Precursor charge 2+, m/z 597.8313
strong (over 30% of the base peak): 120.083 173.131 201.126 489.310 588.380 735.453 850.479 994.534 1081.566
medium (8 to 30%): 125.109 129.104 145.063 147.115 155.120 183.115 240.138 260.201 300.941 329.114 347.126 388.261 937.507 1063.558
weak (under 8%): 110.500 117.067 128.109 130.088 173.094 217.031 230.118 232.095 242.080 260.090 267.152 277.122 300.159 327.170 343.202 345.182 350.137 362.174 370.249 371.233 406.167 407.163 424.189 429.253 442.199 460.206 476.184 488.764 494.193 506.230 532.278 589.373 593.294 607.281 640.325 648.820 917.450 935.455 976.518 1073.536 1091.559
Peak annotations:
147.115  y1
260.201  y2
388.261  y3
489.310  y4
588.380  y5
735.453  y6
850.479  y7
937.507  y8
994.534  y9
1081.566  y10
201.126  b2
345.182  b4
460.206  b5
607.281  b6
935.455  b9
129.104  y1-H2O
130.088  y1-NH3
370.249  y3-H2O
371.233  y3-NH3
976.518  y9-H2O
488.764  y9-H2O++
1063.558  y10-H2O
532.278  y10-H2O++
183.115  b2-H2O
240.138  b3-H2O
327.170  b4-H2O
442.199  b5-H2O
917.450  b9-H2O
173.131  a2
117.067  int(SG-CO)
145.063  int(SG)
230.118  int(TQ)
232.095  int(SGS)
242.080  int(GSD-H2O)
260.090  int(GSD)
343.202  int(TQL)
347.126  int(SGSD)
350.137  int(SDF)
362.174  int(DFV)
407.163  int(GSDF)
120.083  immonium F
Candidates:
- LSGSDFVTQLK - very high
Modifications: none | Elemental formula: C53H87N13O18 | Bond coverage: 10 of 10 | From protein: ATP-dependent zinc metalloprotease FtsH (ftsH, A0A4R9CGJ7) | Location: 39-49 | Organism: Carnobacterium divergens | Measured neutral mass: 1193.648 Da | Order taken from the database: none

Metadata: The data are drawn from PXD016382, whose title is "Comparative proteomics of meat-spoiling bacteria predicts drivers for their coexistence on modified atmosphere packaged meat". Conditions of this sample: material: bacterial cells; medium: meat simulation medium; time: exponential growth phase. Enzymatic digestion was performed using trypsin. The instrument was Q Exactive HF-X, and the fragmentation method was HCD.